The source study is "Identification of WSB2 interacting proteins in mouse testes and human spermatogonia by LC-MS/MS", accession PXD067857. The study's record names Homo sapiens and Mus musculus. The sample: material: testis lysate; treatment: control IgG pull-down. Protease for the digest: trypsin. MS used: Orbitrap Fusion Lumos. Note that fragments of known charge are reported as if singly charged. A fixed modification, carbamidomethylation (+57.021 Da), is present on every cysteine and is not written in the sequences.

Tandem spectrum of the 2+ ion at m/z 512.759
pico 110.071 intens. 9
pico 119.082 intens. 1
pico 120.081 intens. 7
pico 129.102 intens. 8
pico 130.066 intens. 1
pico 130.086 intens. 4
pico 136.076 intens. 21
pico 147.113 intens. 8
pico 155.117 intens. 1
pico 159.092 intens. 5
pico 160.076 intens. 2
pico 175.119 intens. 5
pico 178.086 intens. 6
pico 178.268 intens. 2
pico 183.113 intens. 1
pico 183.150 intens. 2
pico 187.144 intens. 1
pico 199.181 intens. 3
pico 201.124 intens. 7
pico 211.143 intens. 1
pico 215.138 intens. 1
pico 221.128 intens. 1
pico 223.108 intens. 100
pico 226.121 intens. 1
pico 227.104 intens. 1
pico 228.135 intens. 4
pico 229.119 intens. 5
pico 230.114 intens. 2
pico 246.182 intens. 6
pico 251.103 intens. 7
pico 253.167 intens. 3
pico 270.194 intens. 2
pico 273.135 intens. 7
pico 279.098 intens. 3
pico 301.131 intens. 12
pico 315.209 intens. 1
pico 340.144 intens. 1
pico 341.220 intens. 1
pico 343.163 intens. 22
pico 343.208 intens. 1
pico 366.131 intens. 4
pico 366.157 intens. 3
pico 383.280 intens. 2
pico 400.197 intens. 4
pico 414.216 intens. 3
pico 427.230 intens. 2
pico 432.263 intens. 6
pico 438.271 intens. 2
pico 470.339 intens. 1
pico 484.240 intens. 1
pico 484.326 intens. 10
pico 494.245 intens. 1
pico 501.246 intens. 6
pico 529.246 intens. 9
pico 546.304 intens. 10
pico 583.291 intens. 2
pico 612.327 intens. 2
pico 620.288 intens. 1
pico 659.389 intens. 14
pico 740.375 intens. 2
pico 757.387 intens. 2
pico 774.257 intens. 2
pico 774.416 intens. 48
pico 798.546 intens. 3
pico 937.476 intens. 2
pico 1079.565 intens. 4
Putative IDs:
1. SYDINWVK | 0.99
PTMs: none
Calculated monoisotopic mass: 1023.5025 Da
Bond coverage: 7 of 7
Cleavage: one end was not made by the enzyme
Residues the ladder does not order: none
Peak identities:
- y1-H2O, 129.102
- y1-NH3, 130.086
- imm Y, 136.076
- y1, 147.113
- imm W, 159.092
- int. DI-CO, 201.124
- a2, 223.108
- int. IN, 228.135
- int. DI, 229.119
- y2, 246.182
- b2, 251.103
- int. NW-CO, 273.135
- int. YD, 279.098
- int. NW, 301.131
- int. DIN, 343.163
- b3, 366.131
- int. NWV, 400.197
- int. INW, 414.216
- y3, 432.263
- y4, 546.304
- y5, 659.389
- y6-NH3, 757.387
- y6, 774.416
- y7, 937.476